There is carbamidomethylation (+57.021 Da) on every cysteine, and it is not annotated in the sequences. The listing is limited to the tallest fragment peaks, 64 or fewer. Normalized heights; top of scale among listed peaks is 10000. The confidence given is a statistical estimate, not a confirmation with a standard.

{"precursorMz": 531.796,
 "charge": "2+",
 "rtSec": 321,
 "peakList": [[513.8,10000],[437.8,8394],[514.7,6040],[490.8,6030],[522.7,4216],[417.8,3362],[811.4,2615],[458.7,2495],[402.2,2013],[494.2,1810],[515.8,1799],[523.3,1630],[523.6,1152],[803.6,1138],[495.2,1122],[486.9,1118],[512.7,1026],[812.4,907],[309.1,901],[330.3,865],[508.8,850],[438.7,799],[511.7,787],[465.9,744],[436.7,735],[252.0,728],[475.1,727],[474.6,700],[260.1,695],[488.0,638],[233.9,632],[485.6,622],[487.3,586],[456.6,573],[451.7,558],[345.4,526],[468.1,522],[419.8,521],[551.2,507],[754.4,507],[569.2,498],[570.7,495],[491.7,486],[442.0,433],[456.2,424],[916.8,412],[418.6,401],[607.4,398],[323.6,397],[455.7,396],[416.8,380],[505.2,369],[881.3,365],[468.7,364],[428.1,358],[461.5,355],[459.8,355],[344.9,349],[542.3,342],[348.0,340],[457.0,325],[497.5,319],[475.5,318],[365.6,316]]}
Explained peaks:
ion	m/z
y2 +IK	260.1
y4 +PH	494.2
y5 +I	607.4
y6 +F	754.4
y7 +G	811.4
b3 +GGH	252.0
b4 +G	309.1
b5 +F	456.2
b6 +I	569.2
b8 +PH	803.6
b8(2+)	402.2
b9(2+) +I	458.7
b6-H2O	551.2
p-H2O(2+)	522.7
y7 isotope	812.4
First choice: GGHGFIPHIK
Assignment confidence: 99%
Modified residues: none; Elemental formula: C50H75N15O11; Calculated monoisotopic mass: 1061.5770 Da; Matched intensity: 25%; Bonds covered: 6 of 9; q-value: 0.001; Precursor neutral mass: 1061.577 Da

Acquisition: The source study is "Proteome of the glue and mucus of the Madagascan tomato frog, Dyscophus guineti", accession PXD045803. Organism(s): Dyscophus guineti. The sample: time: adult. Peptides were generated by digestion with trypsin. Acquired on Q Exactive. Fragments were measured at unit resolution, so match them within 0.5 m/z.